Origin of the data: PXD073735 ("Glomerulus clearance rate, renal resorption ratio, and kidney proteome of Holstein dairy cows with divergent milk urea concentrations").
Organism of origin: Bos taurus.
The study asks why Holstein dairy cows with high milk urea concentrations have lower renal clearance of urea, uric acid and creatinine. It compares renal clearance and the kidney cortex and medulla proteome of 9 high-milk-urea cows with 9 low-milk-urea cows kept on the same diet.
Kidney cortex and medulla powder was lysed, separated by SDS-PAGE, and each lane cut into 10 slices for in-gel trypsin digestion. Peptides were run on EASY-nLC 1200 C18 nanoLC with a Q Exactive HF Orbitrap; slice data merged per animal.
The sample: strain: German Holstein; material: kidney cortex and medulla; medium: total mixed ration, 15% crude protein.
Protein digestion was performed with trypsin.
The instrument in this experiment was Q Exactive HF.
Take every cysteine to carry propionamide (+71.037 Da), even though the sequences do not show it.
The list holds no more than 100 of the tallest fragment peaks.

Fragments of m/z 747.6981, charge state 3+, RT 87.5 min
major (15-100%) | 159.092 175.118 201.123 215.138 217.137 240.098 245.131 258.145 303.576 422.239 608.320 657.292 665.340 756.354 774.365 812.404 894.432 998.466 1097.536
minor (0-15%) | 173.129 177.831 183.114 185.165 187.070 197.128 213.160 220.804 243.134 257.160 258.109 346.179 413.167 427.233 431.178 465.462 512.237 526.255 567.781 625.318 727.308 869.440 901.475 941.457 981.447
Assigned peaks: 159.09 immonium W, 173.13 internal TV-CO, 183.11 internal TV-H2O, 185.17 internal VL-CO, 187.07 internal GE, 197.13 internal LT-H2O, 201.12 internal TV, 213.16 internal VL, 215.14 internal LT, 217.14 a2, 240.10 internal EQ-H2O, 243.13 internal LE, 245.13 b2, 257.16 y2-H2O, 258.11 internal EQ, 258.15 y2-NH3, 346.18 b3, 422.24 y3, 427.23 b4-H2O, 431.18 internal TVDD, 608.32 y4, 657.29 b6-H2O, 665.34 y5, 756.35 b7-H2O, 774.37 b7, 812.40 y6, 869.44 b8-H2O, 941.46 y7, 981.45 y8-NH3, 998.47 y8, 1097.54 y9
Sequences that fit: {"MLTVDDVLEQVGEFGWFQK": "almost certain, 99%"}
Monoisotopic mass: 2240.0824 Da; Error: -4.4 ppm; Matched intensity: 81%; Species: Bos taurus